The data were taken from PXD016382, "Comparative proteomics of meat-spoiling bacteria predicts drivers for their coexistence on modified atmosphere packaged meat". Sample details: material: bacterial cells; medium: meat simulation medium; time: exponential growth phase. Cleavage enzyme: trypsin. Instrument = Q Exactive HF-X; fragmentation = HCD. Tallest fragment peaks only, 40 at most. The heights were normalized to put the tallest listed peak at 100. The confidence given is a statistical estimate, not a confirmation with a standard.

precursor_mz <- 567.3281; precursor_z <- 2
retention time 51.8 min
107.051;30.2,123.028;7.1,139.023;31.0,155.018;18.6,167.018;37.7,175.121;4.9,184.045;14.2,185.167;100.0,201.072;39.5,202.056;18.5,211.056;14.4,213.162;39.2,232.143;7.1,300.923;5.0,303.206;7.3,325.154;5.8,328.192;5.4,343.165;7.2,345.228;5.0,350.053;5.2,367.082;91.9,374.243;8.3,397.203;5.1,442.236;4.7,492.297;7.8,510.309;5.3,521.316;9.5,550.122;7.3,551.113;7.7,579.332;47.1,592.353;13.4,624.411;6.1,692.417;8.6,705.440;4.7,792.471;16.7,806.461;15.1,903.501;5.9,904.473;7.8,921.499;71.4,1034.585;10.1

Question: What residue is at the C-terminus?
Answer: The residue is arginine (R).

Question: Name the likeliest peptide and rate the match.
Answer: VLDNISFIGR
Estimated probability: 0.99

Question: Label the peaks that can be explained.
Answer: 175.121 y1 | 185.167 a2 | 213.162 b2 | 232.143 y2 | 328.192 b3 | 343.165 int(LDN) | 345.228 y3 | 442.236 b4 | 492.297 y4 | 579.332 y5 | 692.417 y6 | 806.461 y7 | 1034.585 y9

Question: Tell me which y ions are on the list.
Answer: y1, y2, y3, y4, y5, y6, y7 and y9.

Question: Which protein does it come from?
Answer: ATP-binding cassette domain-containing protein (KII88_06350, A0AB35G047, Leuconostoc gelidum), residues 334 to 343; it is shared, with other genes numbering 1.

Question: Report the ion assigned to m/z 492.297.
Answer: Identity of m/z 492.297: y4 - the last 4 residues (FIGR), charge 1+.

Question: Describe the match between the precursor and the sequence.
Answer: The calculated value is m/z 567.3193, and the resulting error is +15.5 ppm.